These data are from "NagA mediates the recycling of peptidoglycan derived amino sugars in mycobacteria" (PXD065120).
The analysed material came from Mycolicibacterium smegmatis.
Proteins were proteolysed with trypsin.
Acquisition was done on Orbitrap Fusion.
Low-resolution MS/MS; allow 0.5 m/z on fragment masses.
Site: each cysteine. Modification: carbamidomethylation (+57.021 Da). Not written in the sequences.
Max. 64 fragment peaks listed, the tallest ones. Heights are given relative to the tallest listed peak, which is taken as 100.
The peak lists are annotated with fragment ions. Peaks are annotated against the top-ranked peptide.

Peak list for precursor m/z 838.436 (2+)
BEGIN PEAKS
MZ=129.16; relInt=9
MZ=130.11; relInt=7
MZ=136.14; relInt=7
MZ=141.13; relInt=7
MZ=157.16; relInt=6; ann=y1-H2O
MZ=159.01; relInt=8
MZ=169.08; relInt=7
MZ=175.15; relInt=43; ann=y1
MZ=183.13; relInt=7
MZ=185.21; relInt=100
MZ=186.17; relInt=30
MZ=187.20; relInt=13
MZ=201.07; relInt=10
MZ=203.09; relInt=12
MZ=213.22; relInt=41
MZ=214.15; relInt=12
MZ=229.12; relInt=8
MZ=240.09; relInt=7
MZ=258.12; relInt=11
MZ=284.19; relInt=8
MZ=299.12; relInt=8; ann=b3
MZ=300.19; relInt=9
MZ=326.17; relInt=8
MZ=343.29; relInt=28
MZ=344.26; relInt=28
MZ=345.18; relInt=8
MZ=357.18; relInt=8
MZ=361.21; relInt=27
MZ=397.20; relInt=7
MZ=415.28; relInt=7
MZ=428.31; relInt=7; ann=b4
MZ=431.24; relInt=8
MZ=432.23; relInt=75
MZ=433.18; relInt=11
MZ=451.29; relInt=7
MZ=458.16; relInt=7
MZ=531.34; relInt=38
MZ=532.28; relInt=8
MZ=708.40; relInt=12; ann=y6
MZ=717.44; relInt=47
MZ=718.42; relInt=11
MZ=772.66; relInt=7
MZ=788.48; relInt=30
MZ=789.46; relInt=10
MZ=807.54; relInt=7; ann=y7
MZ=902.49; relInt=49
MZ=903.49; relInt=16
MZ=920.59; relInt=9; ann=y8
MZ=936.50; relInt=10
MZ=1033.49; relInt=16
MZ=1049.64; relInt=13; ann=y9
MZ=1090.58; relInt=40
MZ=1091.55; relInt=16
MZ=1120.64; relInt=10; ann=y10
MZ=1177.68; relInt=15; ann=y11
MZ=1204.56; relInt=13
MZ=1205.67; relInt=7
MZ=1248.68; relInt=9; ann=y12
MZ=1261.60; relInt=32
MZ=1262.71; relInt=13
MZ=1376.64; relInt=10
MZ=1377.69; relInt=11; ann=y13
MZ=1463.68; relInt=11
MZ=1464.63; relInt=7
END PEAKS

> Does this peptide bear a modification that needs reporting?
The answer is no.

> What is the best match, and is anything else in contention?
VAQEAGAELVLTGFDR (99%)

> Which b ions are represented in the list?
b3 and b4.

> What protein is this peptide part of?
Enoyl-[acyl-carrier-protein] reductase [NADH] (inhA, P42829), residues 28 to 43.

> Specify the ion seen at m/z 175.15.
m/z 175.15 represents y1, namely the last residue (R), charge 1+.